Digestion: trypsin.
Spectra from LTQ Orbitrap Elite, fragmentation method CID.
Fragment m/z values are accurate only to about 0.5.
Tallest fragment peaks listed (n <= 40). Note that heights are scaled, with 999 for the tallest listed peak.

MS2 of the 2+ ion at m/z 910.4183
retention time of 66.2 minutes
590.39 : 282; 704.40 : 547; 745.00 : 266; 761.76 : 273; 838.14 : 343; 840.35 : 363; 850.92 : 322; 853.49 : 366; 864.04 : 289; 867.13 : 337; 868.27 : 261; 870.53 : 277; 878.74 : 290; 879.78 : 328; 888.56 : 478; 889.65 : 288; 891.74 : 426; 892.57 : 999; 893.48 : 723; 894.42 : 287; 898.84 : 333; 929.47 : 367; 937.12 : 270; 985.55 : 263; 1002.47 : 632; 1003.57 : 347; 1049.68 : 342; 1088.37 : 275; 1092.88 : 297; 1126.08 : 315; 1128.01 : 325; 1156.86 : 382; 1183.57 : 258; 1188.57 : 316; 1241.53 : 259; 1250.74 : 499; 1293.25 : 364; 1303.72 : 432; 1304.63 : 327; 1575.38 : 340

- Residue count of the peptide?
  17 residues long.

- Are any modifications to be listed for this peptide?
  No, none.

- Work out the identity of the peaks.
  {"y6": 590.39, "y7": 704.40, "y9": 888.56, "y10": 1002.47, "y11": 1188.57, "y12": 1303.72, "y16++": 853.49, "y9-H2O": 870.53, "b9-H2O or y10-NH3": 985.55, "y9 M+1": 889.65, "y12 M+1": 1304.63}

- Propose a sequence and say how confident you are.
  NMASIDWNALNADAEGK, probability 99%

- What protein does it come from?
  Polysaccharide deacetylase (pdaA_6, A0AB74R4C1), residues 221 to 237; number of other genes with the same peptide: 3.